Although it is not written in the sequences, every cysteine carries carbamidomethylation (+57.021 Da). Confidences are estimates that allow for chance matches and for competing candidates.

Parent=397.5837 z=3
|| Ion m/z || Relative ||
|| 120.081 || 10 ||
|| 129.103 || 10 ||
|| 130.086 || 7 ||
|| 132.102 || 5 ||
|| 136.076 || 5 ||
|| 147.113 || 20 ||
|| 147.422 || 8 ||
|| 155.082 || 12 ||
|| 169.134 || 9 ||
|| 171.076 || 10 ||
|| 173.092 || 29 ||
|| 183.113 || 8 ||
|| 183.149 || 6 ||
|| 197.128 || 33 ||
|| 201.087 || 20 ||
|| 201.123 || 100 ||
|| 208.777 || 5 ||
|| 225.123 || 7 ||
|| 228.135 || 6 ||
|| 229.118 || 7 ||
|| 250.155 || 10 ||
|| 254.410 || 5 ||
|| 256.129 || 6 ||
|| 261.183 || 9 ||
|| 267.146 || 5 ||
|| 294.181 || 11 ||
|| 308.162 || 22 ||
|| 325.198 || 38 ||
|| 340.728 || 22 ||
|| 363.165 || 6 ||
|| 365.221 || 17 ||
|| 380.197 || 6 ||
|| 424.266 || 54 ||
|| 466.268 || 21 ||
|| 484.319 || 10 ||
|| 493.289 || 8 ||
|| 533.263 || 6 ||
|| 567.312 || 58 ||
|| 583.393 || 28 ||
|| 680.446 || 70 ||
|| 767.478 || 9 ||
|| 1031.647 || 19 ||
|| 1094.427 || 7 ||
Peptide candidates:
- RPAVSPVRPVL: high
Precursor error: -0.2 ppm; Intensity explained: 32%; Backbone bonds with an ion: 6 of 10; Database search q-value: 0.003; From protein: Calpain-7-like isoform X1 (LOC113498687, A0A7E5W1U8); Organism: Trichoplusia ni; Termini: one end was not made by the enzyme
Labelled peaks:
132.102	y1+
325.198	b3+
340.728	y6++
424.266	b4+
484.319	y4+
493.289	b5-H2O+
583.393	y5+
680.446	y6+
767.478	y7+

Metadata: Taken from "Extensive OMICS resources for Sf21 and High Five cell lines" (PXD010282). Organisms in this study: Spodoptera frugiperda and Trichoplusia ni. Recorded for this sample: strain: High Five; material: cells; extract: tryptic peptides, high pH reversed-phase prefractionated; method: MaxQuant Andromeda peak list, HCD FTMS. The protease here was trypsin. Fragments with a clear isotope pattern were recalculated as singly charged ions.